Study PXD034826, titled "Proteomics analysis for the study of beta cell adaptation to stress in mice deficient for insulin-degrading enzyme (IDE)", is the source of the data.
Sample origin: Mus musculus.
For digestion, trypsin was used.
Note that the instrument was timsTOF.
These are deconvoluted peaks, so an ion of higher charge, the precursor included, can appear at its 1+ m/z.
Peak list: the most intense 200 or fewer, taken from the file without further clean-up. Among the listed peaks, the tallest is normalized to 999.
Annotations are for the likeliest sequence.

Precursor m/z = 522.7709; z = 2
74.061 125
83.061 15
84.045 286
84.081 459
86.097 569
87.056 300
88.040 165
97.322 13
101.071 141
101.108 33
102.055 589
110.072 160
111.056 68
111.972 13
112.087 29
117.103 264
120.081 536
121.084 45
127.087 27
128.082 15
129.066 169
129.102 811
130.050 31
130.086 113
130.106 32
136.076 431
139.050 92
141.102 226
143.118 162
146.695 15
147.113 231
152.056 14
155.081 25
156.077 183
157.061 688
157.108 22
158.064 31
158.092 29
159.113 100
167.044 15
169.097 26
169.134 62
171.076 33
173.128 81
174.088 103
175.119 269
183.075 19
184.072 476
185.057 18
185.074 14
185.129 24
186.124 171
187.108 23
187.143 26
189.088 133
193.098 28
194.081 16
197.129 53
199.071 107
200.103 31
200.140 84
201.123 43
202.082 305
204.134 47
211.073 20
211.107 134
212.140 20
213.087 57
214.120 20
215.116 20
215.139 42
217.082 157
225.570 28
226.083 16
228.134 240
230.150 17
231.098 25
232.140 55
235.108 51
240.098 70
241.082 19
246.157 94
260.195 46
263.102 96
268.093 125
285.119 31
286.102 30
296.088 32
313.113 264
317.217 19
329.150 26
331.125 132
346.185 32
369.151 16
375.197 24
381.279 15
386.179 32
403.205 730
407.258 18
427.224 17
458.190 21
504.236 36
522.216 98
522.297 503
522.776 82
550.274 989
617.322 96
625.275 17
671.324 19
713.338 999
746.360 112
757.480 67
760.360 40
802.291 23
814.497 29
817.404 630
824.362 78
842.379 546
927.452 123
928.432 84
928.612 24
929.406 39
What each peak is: imm E-18 = 84.05; imm L/I = 86.10; imm Q = 101.07; imm E = 102.06; imm R-17 = 112.09; y1-18 = 157.11; y1-17 = 158.09; y1 = 175.12; a2 = 200.14; b2-17 = 211.11; b2 = 228.13; y2 = 246.16; y3 = 375.20; y4 = 504.24; y5 = 617.32; y6 = 746.36; y7 = 817.40; y8-18 = 927.45; y8-17 = 928.43
Sequence: VQAELEEAR 99%
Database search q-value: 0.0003
Observed mass: 1043.527 Da
Order not shown by the fragments: V1-Q2